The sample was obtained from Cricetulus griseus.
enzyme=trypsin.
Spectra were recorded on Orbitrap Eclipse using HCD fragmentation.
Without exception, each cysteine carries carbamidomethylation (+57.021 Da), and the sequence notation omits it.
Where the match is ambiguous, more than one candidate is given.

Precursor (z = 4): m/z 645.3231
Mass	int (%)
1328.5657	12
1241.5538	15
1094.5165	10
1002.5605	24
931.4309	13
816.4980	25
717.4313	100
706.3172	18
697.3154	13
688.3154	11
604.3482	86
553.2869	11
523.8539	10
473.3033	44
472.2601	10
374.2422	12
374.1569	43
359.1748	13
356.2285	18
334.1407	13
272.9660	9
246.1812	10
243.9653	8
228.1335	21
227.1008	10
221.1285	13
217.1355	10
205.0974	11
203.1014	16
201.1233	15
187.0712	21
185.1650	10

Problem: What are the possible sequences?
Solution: TTEQDLKDYFSTFGEVLMVQVK, 99%

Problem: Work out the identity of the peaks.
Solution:
int. GE: 187.07
b2: 203.10
int. FG: 205.10
int. VQ: 228.13
y2: 246.18
int. FGE: 334.14
y3-H2O: 356.23
int. MVQ: 359.17
y3: 374.24
int. LMVQ: 472.26
y4: 473.30
y5: 604.35
b6: 688.32
b12-H2O²⁺: 706.32
y6: 717.43
y7: 816.50
b8: 931.43
y9: 1002.56
b9: 1094.52
b10: 1241.55

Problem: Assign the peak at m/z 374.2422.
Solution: m/z 374.2422 is assigned as y3, that is, the last 3 residues (QVK), charge 1+.

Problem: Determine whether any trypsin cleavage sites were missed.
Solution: 1 in total, after K7.

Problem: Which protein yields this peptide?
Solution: TAR DNA-binding protein 43 (Tardbp, A0A8C2LUF5), residues 115 to 136.

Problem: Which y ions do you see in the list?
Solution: y2, y3, y4, y5, y6, y7 and y9.